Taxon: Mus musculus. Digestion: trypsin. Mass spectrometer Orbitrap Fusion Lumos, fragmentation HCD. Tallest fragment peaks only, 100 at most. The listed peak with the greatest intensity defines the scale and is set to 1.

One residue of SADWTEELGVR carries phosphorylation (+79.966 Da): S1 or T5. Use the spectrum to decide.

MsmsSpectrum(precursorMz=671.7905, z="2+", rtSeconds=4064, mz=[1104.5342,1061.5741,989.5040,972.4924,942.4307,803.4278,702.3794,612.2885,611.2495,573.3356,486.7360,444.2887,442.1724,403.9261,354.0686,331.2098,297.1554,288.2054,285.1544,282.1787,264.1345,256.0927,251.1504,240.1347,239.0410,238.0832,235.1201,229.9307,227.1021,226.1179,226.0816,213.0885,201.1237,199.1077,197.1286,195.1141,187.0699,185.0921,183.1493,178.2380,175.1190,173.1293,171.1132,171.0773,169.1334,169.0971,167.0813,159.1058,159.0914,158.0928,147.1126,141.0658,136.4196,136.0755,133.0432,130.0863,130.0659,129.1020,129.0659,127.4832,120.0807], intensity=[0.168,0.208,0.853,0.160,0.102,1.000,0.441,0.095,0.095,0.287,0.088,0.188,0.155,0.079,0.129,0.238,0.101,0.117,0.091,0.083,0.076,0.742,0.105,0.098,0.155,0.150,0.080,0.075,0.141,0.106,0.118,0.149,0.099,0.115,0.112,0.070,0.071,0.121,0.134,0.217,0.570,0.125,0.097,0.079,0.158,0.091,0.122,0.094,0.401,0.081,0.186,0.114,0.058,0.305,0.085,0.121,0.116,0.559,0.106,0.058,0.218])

Placement on S1 fits y7 at 803.4278, y8 at 989.5040 and y9 at 1104.5342; placement on T5 does not. S1 is the site: S[+79.9663]ADWTEELGVR.

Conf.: 99%
Peak assignments: 141.0658: b2-H3PO4, 158.0928: y1-NH3, 159.0914: W immonium, 171.1132: internal-LG, 175.1190: y1, 187.0699: internal-AD, 239.0410: b2, 256.0927: b3-H3PO4, 331.2098: y3, 354.0686: b3, 442.1724: b4-H3PO4, 444.2887: y4, 573.3356: y5, 702.3794: y6, 803.4278: y7, 989.5040: y8, 1104.5342: y9